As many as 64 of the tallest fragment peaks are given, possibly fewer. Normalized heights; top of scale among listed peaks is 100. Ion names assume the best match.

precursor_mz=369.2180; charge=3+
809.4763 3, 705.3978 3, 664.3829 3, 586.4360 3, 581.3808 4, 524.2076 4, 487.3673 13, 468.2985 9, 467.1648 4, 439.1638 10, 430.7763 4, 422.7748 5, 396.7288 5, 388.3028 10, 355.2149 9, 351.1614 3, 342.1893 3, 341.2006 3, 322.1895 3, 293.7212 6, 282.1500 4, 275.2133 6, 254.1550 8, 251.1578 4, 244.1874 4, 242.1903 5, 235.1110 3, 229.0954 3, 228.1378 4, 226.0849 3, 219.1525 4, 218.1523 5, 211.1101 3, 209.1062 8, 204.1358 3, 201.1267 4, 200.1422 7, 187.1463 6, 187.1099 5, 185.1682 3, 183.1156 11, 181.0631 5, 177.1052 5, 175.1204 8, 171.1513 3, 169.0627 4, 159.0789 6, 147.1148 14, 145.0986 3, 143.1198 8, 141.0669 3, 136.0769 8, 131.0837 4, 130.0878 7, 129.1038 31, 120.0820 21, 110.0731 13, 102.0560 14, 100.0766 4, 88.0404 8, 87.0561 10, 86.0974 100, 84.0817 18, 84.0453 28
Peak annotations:
- imm. E-H2O, 84.0453
- imm. K-NH3, 84.0817
- imm. L/I, 86.0974
- imm. N, 87.0561
- a1, 102.0560
- imm. F, 120.0820
- y1-H2O, 129.1038
- y1-NH3, 130.0878
- y1, 147.1148
- b2-H2O, 226.0849
- y4++, 244.1874
- y2, 275.2133
- y5++, 293.7212
- y7-H2O++, 422.7748
- y4, 487.3673
- y5, 586.4360
Best match: ENEFVVLKK, 0.65 or anything else, 0.35

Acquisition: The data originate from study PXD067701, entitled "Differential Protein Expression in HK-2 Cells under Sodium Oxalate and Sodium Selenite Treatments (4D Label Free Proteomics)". Species: Homo sapiens. Human proximal tubular HK-2 cells were exposed to sodium oxalate (with sodium selenite also studied) to investigate oxalate-induced injury and ferroptosis by label-free proteomics. These runs hold untreated HK-2 cells and sodium oxalate-treated cells, three replicates each. Recorded for this sample: strain: HK-2; material: cells. Protease: trypsin. Acquired on Q Exactive with HCD.